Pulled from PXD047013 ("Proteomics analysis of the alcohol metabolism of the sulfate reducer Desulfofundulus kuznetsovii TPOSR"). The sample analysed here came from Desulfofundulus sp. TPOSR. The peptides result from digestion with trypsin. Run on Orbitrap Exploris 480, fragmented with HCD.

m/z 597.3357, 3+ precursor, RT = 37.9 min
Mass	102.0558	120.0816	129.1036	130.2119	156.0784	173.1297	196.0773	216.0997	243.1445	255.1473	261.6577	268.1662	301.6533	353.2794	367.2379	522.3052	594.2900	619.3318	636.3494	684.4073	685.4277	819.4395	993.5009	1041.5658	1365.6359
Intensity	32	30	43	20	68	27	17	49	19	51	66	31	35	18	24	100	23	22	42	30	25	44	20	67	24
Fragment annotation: 156.08 -> y1 +H, 255.15 -> y2 +V, 522.31 -> y5 +PAV, 261.66 -> y5²⁺, 636.35 -> y6 +N, 993.50 -> y9 +EDL, 216.10 -> b2 +TN, 684.41 -> b6, 1041.57 -> b9 +LED, 619.33 -> y6-NH3, 268.17 -> int. PAV, 367.24 -> int. PAVV, 102.06 -> immonium E
Matches:
1. TNLNKILEDLNPAVVH (prob. 99%)
Monoisotopic mass: 1788.9734 Da; Error: +6.6 ppm; Share of listed intensity explained: 65%; Backbone bonds with an ion: 8 of 15; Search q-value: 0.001; Measured neutral mass: 1788.985 Da; Specificity: one end was not made by the enzyme; Order not shown by the fragments: T1-N2, L3-I6, E8-D9, P12-V14